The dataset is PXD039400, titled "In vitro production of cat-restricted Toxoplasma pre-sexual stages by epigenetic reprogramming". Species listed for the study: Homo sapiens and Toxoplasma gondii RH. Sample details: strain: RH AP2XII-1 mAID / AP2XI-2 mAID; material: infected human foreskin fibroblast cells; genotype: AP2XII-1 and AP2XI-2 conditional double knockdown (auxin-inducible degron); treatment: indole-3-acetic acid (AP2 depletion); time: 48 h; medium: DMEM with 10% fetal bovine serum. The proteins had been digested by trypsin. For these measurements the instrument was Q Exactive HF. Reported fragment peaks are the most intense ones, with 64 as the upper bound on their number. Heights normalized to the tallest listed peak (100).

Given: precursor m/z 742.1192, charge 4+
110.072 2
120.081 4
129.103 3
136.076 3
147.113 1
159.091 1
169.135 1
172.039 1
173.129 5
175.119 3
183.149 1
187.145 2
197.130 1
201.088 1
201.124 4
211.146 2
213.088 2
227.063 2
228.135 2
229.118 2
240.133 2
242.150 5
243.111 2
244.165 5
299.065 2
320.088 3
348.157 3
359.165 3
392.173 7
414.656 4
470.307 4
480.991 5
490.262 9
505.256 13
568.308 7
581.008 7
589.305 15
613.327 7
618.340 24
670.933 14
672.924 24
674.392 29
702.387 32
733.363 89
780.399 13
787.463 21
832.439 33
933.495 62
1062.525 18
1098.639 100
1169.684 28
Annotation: 175.119 [y1], 392.173 [y3], 505.256 [y4], 618.340 [y5], 733.363 [y6], 832.439 [y7], 933.495 [y8], 201.124 [b2], 348.157 [b3], 589.305 [b5], 702.387 [b6], 173.129 [a2], 674.392 [a6], 201.088 [internal AE], 229.118 [internal VE], 242.150 [internal LQ]
Peptide: SLM(ox)LQIIETVESGAEDTAQTVDILC(cam)GR 0.90
Modifications: oxidation on M3 and carbamidomethylation on C25 | Formula: C123H209N33O47S2 | Calculated monoisotopic mass: 2964.4420 Da | Explained intensity: 51% | Backbone bonds with an ion: 11 of 26 | Observed mass: 2964.448 Da